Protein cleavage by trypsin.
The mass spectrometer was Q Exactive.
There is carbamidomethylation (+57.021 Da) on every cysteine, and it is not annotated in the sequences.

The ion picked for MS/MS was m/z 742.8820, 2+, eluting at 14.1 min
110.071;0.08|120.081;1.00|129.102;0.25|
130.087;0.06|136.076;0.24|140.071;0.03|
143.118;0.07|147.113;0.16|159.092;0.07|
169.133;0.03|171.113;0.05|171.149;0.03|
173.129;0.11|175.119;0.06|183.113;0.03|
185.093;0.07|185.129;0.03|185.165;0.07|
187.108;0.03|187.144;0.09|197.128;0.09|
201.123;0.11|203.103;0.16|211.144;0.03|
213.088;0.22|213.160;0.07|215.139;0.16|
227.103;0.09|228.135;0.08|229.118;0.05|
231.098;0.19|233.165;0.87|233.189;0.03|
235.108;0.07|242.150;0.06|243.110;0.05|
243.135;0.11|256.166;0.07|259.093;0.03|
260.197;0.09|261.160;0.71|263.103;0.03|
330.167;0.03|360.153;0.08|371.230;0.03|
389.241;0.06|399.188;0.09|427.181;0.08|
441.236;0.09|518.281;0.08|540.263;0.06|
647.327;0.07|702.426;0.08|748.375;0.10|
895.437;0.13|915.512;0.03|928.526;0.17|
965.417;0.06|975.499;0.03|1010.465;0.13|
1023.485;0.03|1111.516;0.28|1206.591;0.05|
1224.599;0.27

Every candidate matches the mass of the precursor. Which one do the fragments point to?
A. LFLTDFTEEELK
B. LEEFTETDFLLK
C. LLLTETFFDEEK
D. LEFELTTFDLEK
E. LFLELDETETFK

LFLTDFTEEELK, option A. The number of matched b and y ions is 11 for A, 4 for B, 1 for C, 3 for D and 4 for E.

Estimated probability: 99%
Fragment assignments: 120.081 is immonium F, 129.102 is y1-H2O, 130.087 is y1-NH3, 147.113 is y1, 187.144 is int(LT-CO), 197.128 is int(LT-H2O), 203.103 is int(TE-CO), 213.088 is int(TE-H2O), 215.139 is int(LT), 231.098 is int(TE), 233.165 is a2, 235.108 is int(DF-CO), 243.135 is int(EL), 259.093 is int(EE), 260.197 is y2, 261.160 is b2, 263.103 is int(DF), 330.167 is int(LTD), 371.230 is y3-H2O, 389.241 is y3, 518.281 is y4, 647.327 is y5, 748.375 is y6, 895.437 is y7, 1010.465 is y8, 1111.516 is y9, 1206.591 is y10-H2O, 1224.599 is y10